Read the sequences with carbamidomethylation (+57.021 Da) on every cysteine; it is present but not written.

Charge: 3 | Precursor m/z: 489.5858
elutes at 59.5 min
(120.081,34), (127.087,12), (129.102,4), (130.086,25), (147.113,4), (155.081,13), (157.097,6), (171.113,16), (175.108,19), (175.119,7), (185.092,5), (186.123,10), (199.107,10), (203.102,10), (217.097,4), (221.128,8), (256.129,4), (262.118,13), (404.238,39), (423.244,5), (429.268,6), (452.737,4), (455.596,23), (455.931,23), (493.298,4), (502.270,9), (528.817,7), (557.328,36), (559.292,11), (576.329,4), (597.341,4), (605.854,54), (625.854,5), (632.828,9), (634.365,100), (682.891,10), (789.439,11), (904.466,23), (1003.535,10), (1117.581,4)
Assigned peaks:
| m/z | ion |
|---|---|
| 120.081 | imm. F |
| 129.102 | y1-H2O+ |
| 130.086 | y1-NH3+ |
| 147.113 | y1+ |
| 175.108 | a2+ |
| 185.092 | b2-H2O+ |
| 203.102 | b2+ |
| 452.737 | y7++ |
| 502.270 | y8++ |
| 559.292 | y9++ |
| 576.329 | y4+ |
| 632.828 | y10++ |
| 789.439 | y6+ |
| 904.466 | y7+ |
| 1003.535 | y8+ |
| 1117.581 | y9+ |
Leading candidate: TTFNVDNVRICK (confidence 99%)
Elemental formula: C62H103N19O20S
Theoretical neutral mass: 1465.7347 Da
Error: +0.6 ppm
Intensity explained: 31%
Bond coverage: 7 of 11
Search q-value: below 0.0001
Taxon: Trichoplusia ni
Precursor neutral mass: 1465.736 Da

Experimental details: Biological source: Trichoplusia ni. Sample conditions: strain: High Five cells; material: purified recombinant human UBR4/KCMF1/CALM1 complex with copurified insect proteins; extract: HisTrap affinity and size-exclusion purification. The protease used was trypsin. The instrument was Orbitrap Exploris 480, and the fragmentation method was HCD.